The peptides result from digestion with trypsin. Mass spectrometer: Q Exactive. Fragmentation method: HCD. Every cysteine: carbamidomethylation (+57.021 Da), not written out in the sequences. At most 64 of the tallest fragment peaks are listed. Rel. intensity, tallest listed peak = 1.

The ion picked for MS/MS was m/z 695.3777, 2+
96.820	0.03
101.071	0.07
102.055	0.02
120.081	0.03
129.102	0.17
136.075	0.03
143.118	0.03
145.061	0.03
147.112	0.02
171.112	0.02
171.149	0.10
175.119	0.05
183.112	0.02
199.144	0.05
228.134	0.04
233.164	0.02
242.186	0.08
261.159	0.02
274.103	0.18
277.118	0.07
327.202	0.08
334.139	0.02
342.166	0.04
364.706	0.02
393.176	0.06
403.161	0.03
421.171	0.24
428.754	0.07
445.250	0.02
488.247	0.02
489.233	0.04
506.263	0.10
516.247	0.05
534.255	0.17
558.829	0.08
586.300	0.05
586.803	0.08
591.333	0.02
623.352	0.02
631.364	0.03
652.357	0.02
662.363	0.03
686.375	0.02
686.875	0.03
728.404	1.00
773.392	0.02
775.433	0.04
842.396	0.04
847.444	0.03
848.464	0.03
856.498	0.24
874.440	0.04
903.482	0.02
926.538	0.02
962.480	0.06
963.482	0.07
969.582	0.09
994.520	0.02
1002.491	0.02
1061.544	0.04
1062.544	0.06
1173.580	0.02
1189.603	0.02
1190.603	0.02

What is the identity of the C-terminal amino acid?
Arginine, R.

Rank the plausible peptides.
SGEFLKPSVAAGAR [near certain, 99%]

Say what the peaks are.
728.40 is y8+, 856.50 is y9+, 421.17 is b4+, 274.10 is b3+, 534.26 is b5+, 506.26 is a5+, 969.58 is y10+, 558.83 is y11++, 242.19 is int LK, 428.75 is y9++, 277.12 is int EF, 393.18 is a4+, 175.12 is y1+, 516.25 is b5-H2O+, 120.08 is imm F, 686.88 is precursor-H2O++ iso1, 145.06 is b2+, 403.16 is b4-H2O+, 143.12 is int VA-CO, 445.25 is y5+, 171.11 is int VA, 623.35 is y12++, 364.71 is y8++, 686.38 is precursor-H2O++, 261.16 is int FL, 233.16 is int FL-CO, 334.14 is int GEF, 102.06 is imm E
Probable co-eluting peptide: VVQVDGQATTELK [z=2] - 147.11 is y1+, 199.14 is b2+, 327.20 is b3+, 591.33 is y5+, 962.48 is y9+, 1061.54 is y10+, 1189.60 is y11+